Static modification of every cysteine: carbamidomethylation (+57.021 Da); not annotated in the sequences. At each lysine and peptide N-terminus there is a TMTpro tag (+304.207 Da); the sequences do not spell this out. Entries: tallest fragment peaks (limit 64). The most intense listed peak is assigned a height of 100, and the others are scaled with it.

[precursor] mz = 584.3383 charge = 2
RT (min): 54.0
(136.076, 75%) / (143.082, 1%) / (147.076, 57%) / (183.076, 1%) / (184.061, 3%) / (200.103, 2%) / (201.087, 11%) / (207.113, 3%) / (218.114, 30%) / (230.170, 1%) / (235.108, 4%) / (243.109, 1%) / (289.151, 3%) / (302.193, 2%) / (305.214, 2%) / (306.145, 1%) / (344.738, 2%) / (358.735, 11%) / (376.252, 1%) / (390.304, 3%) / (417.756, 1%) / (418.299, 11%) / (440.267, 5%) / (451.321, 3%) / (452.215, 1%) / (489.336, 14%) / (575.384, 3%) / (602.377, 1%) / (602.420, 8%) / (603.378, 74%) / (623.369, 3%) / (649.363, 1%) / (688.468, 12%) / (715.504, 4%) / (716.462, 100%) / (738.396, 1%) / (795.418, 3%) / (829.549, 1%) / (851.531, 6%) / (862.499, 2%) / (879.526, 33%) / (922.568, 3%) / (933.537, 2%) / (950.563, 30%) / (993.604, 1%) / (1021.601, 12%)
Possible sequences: {"LANIYAAQ": 0.99}
Mods: only the fixed ones
Elemental formula: C47[13C]7H87N11[15N]2O15
Calculated mass: 1166.6620 Da
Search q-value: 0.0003
Protein's organism: Mus musculus
Cleavage: one end was not made by the enzyme
Residues whose order the peaks leave open: none
Peaks accounted for:
- imm(Y), 136.08
- internal AA, 143.08
- y1, 147.08
- y2-H2O, 200.10
- y2-NH3, 201.09
- internal YA-CO, 207.11
- y2, 218.11
- internal YA, 235.11
- y3, 289.15
- cleaved tag, 305.21
- internal YAA, 306.15
- a1, 390.30
- b1, 418.30
- y4, 452.22
- b2, 489.34
- a3, 575.38
- b3, 603.38
- a4, 688.47
- b4, 716.46
- a5, 851.53
- b5-NH3, 862.50
- b5, 879.53
- a6, 922.57
- b6-NH3, 933.54
- b6, 950.56
- a7, 993.60
- b7, 1021.60

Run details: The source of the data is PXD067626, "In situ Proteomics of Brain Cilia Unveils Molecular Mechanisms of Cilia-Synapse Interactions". Sampled organism(s): Mus musculus. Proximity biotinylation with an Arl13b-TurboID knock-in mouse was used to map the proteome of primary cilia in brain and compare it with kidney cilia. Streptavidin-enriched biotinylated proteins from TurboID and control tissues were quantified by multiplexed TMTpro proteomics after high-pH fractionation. Conditions of this sample: extract: streptavidin-enriched biotinylated proteins; fraction: fraction 6. Protease: trypsin. MS/MS fragmentation: HCD.